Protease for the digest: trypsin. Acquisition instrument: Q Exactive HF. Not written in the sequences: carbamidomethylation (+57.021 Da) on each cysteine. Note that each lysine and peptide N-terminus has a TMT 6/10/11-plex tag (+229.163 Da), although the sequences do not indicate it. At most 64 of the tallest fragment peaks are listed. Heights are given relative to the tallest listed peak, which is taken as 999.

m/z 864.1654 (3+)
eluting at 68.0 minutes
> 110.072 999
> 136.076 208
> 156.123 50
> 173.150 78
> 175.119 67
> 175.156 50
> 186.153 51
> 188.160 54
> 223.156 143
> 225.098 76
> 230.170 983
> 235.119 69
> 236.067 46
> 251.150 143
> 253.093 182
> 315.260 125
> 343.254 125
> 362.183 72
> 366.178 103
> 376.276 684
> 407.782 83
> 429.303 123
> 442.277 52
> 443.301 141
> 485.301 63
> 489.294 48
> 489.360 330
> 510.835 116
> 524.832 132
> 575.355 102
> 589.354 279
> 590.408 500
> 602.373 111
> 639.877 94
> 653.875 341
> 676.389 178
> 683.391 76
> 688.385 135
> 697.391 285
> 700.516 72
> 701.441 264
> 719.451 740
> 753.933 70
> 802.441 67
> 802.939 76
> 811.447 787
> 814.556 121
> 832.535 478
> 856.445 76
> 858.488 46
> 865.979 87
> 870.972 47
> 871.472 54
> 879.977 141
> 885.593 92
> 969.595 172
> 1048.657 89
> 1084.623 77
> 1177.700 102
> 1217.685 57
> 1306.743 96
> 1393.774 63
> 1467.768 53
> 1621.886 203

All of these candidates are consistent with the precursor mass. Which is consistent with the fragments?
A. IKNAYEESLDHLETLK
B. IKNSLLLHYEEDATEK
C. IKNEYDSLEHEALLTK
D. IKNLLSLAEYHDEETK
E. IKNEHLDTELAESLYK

A. How many b and y ions does each candidate match? 26 for A, 5 for B, 6 for C, 5 for D and 5 for E.

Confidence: 0.99
Peak identities: immonium H 110.072, immonium Y 136.076, int HL-CO 223.156, int DH-CO 225.098, cleaved tag 230.170, int HL 251.150, int DH 253.093, a1 315.260, b1 343.254, int LDH 366.178, y1 376.276, b3^2 407.782, b4^2 443.301, y6^2 485.301, y2 489.360, b5^2 524.832, b6^2 589.354, y3 590.408, b7^2 653.875, b8-H2O^2 688.385, b8^2 697.391, b2 700.516, y4-H2O 701.441, y4 719.451, b9^2 753.933, b10-H2O^2 802.441, b10-NH3^2 802.939, b10^2 811.447, b3 814.556, y5 832.535, prec-NH3^3 858.488, b11-H2O^2 870.972, b11-H2O^2 13C 871.472, b11^2 879.977, b4 885.593, y6 969.595, b5 1048.657, y7 1084.623, b6 1177.700, b7 1306.743, b8 1393.774, b10 1621.886